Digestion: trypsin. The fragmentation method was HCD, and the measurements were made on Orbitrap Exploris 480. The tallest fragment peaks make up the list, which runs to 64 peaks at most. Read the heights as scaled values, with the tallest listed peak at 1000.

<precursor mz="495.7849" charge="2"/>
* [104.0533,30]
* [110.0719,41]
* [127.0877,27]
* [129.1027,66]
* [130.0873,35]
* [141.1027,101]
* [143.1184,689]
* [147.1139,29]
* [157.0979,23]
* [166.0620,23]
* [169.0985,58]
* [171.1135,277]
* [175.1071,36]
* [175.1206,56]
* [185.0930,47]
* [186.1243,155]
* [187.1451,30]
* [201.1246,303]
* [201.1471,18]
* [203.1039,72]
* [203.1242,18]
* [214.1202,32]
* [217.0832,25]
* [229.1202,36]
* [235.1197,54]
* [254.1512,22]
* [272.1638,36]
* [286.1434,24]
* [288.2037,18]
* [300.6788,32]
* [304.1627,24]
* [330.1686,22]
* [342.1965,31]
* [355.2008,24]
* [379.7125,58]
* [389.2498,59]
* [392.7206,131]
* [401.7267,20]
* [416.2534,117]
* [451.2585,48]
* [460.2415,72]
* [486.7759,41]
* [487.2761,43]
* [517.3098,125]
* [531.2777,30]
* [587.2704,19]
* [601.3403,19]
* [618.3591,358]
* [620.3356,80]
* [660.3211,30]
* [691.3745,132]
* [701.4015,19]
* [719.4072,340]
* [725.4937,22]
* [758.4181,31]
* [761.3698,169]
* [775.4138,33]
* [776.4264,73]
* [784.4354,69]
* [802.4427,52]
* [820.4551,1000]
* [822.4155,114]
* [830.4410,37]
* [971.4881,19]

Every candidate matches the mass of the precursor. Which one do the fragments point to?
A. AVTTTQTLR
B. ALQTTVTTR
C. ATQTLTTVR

A; AVTTTQTLR.

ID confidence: very strong
Assignments:
a2 143.1184
b2 171.1135
internal TT-28 175.1071
y1 175.1206
internal TT-18 185.0930
internal VT 201.1246
internal TT 203.1039
b3-18 254.1512
b3 272.1638
y2 288.2037
y5-18^2 300.6788
b4-18 355.2008
y3 389.2498
y7-18^2 401.7267
y8-18^2 451.2585
prec-18^2 486.7759
prec-17^2 487.2761
y4 517.3098
y5 618.3591
y6-18 701.4015
y6 719.4072
y7-18 802.4427
y7 820.4551